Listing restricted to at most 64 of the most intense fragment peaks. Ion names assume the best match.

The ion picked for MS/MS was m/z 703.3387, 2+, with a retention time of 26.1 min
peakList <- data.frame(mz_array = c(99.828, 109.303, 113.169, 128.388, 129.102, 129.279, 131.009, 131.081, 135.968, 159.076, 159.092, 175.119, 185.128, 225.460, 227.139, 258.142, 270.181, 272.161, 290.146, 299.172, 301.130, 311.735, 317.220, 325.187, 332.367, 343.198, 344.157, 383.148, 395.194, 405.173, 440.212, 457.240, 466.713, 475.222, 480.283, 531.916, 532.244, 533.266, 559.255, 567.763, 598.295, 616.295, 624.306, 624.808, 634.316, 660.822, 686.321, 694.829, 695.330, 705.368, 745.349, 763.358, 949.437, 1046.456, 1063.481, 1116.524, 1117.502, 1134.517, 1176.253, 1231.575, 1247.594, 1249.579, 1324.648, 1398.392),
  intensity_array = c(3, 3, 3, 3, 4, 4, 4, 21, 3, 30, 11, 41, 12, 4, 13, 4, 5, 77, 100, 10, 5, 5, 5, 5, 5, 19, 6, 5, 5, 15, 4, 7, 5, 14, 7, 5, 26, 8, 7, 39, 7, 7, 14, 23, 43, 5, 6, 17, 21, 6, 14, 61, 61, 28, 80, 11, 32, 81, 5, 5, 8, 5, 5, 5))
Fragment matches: 131.081: a2; 159.076: b2; 159.092: imm(W); 175.119: y1; 185.128: AI internal; 272.161: b3; 290.146: y2; 299.172: IAN internal; 301.130: NW internal; 325.187: b4-H2O; 343.198: b4; 405.173: y3; 440.212: b5-NH3; 457.240: b5; 466.713: y7-NH3^2+; 475.222: y7^2+; 532.244: y8^2+; 533.266: y4; 559.255: y9-NH3^2+; 567.763: y9^2+; 624.306: y10^2+; 634.316: y5; 694.829: precursor-NH3^2+; 695.330: precursor-NH3^2+ M+1; 745.349: y6-H2O; 763.358: y6; 949.437: y7; 1046.456: y8-NH3; 1063.481: y8; 1116.524: b10; 1134.517: y9; 1247.594: y10
Candidate: SAIANWETKN[+0.9840]DR
Reliability: confident
Elemental formula: C59H92N18O22
Theoretical neutral mass: 1404.6634 Da
Share of listed intensity explained: 82%
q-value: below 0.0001
From protein: Large ribosomal subunit protein uL22 (rplV, A0A0H5B632)
Organism: Prevotella intermedia

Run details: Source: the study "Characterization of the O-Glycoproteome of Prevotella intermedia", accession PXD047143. The sample is from Prevotella intermedia ATCC 25611 = DSM 20706. Sample conditions: strain: ATCC 25611. Digestion protease: trypsin. Analysis was carried out on Orbitrap Fusion Lumos.